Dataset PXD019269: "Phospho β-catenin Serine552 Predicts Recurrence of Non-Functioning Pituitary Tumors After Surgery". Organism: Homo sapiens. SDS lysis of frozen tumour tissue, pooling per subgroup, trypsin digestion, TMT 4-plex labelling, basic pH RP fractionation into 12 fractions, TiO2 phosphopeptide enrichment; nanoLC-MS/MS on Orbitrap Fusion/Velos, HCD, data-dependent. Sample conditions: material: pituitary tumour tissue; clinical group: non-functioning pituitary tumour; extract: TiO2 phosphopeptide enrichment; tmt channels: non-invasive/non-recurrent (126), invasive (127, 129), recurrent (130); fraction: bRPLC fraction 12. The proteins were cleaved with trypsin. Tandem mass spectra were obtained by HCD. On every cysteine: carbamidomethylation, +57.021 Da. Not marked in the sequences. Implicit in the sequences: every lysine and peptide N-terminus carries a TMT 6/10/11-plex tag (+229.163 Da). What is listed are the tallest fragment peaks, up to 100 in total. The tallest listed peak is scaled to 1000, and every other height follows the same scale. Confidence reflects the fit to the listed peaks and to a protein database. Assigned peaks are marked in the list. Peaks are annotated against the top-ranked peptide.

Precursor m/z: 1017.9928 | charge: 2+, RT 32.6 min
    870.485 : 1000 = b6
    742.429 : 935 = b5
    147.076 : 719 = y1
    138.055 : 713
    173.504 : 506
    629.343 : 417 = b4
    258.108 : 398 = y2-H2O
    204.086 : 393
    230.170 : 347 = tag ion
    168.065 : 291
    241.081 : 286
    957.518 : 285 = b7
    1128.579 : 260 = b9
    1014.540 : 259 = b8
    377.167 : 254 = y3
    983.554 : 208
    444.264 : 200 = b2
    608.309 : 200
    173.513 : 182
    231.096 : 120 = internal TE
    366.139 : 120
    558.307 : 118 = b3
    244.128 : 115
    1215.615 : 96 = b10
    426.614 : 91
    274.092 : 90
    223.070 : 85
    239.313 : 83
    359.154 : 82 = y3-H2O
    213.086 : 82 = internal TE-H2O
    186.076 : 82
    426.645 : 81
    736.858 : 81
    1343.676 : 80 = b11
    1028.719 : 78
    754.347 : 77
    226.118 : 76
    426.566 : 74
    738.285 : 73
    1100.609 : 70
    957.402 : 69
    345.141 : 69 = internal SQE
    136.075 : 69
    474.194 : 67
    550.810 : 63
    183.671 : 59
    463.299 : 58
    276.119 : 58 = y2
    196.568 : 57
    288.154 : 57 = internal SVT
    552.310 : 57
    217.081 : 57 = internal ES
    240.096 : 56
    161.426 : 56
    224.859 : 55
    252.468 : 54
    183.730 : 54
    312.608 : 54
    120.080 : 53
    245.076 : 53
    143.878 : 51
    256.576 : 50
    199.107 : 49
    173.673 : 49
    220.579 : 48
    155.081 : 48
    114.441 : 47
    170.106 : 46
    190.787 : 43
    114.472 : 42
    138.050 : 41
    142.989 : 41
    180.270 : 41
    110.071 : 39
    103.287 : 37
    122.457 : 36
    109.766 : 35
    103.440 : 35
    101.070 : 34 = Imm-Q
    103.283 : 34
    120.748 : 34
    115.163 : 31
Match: VDNALQSGNSQESVTEQ
Confidence in the match: 99%
Modifications: only the fixed ones
Formula: C79[13C]4H136N23[15N]O35
Bonds covered: 13 of 16
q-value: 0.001
Neutral mass: 2033.971 Da
Order not shown by the fragments: V1-D2, E12-V14